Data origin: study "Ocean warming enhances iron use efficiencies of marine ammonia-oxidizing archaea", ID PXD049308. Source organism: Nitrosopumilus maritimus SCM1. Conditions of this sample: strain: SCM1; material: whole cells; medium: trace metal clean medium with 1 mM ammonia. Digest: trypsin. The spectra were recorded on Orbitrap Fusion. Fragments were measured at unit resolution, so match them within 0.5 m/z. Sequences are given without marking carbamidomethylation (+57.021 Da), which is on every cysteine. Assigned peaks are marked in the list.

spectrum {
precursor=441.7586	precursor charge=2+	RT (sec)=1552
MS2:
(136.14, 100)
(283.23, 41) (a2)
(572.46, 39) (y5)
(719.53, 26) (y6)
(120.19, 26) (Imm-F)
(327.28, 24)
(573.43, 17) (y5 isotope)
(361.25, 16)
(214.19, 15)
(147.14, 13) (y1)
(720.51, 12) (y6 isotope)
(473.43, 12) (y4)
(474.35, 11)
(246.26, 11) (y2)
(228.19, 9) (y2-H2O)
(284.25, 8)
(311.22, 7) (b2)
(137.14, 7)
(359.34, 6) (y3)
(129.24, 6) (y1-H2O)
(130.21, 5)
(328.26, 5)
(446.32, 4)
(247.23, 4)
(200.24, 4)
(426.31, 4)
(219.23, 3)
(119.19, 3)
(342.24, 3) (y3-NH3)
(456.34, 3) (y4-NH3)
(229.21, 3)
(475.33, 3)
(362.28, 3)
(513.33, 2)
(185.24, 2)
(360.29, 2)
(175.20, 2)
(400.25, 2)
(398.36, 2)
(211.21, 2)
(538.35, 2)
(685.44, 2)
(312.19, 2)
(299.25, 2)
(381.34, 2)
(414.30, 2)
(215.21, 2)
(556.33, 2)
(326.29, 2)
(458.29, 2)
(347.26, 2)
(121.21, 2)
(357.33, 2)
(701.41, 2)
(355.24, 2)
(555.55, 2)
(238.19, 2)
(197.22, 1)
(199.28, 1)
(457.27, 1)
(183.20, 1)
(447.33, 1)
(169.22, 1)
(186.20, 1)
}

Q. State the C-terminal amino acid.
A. K, lysine.

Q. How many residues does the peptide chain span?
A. 7 residues long.

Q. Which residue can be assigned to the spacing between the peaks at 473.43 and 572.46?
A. With a residue mass of 99.07, valine (V) matches the gap of 99.03.

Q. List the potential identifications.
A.
  YFVNLVK, probability 0.99

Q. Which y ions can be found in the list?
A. y1, y2, y3, y4, y5 and y6.

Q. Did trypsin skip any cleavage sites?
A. No, none.